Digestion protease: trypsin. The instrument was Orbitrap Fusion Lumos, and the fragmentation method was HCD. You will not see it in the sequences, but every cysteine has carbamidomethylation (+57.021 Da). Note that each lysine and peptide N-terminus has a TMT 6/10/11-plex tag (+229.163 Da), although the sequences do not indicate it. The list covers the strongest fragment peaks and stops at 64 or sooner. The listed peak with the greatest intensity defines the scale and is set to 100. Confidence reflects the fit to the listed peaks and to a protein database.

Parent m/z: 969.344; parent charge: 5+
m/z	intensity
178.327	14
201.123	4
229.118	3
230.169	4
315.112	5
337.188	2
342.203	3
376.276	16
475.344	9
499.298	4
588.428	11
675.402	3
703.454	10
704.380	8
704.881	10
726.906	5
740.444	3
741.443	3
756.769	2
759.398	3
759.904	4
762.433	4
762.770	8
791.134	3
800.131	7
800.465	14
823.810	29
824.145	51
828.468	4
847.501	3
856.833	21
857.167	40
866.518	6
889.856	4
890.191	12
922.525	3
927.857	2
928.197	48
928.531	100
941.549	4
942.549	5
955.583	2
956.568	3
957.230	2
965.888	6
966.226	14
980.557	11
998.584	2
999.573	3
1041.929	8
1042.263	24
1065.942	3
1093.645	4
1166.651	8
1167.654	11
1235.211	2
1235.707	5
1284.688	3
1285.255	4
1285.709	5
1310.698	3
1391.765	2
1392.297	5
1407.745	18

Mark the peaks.
ion	m/z
y1 +K	376.276
y2 +V	475.344
y3 +L	588.428
y4 +D	703.454
y5 +Y	866.518
y6 +N	980.557
y7 +I	1093.645
y9 +GC	1310.698
y10 +P	1407.745
y10²⁺	704.380
b9²⁺	726.906
b12³⁺ +KTI	675.402
b15³⁺ +SSS	762.433
b16³⁺ +L	800.131
b17²⁺ +A	1235.211
b17³⁺	823.810
b18³⁺ +V	856.833
b19³⁺ +V	889.856
b20³⁺ +D	928.197
b21³⁺ +L	965.888
b23³⁺ +ID	1041.929
y11-H2O²⁺	759.398
int. PGC	315.112
int. DLI	342.203
tag ion	230.169
y10²⁺ 13C	704.881
y11-H2O²⁺ 13C	759.904
b15³⁺ 13C	762.770
b16³⁺ 13C	800.465
b17³⁺ 13C	824.145
b18³⁺ 13C	857.167
b19³⁺ 13C	890.191
b20³⁺ 13C	928.531
b21³⁺ 13C	966.226
b23³⁺ 13C	1042.263
b17²⁺ 13C	1235.707

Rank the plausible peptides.
STSIQSFKDKTISSSLAVVDLIDAIQPGCINYDLVK [very strong, 99%]

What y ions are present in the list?
y1, y2, y3, y4, y5, y6, y7, y9 and y10.

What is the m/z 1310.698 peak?
m/z 1310.698 is labelled y9, which refers to the last 9 residues (GCINYDLVK), charge 1+.

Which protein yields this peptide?
Plastin-3 (PLS3, P13797), residues 538 to 573.

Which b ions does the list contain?
b9, b12, b15, b16, b17, b18, b19, b20, b21 and b23.